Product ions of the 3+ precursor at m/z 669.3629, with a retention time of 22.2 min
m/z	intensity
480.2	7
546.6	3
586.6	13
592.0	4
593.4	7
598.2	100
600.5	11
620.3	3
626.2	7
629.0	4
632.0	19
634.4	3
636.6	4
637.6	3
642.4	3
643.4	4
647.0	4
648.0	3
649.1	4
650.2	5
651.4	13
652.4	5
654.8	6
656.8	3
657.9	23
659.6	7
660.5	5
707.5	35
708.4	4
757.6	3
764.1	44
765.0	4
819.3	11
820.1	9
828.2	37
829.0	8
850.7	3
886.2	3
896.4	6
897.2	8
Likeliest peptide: ITHQIVDRPGQQ(deam)TSVIGR
ID confidence: 45%
Lower-ranked matches: ITHQIVDRPGQ(deam)QTSVIGR (confidence 40%); none of these (confidence 15%)
Too few site-determining ions to place the modification firmly.
Protein match: Pescadillo homolog (PES1, O00541); Species: Homo sapiens; Observed mass: 2005.067 Da
Peak identities under the best match:
- y16 3+, 598.2
- y14 2+, 764.1
- y15 2+, 828.2
- y13 2+, 707.5
- y12 2+, 657.9
- y17 3+, 632.0
- y11 2+, 600.5
- b4, 480.2
- b5, 593.4

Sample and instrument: The sample was prepared from Homo sapiens. Recorded for this sample: strain: HEK293T; material: cells; treatment: bait: MALAT1-targeting guide RNA; method: CARPID proximity labelling, LC-MS/MS. Enzymatic digestion was performed using trypsin. Low-resolution MS/MS; allow 0.5 m/z on fragment masses.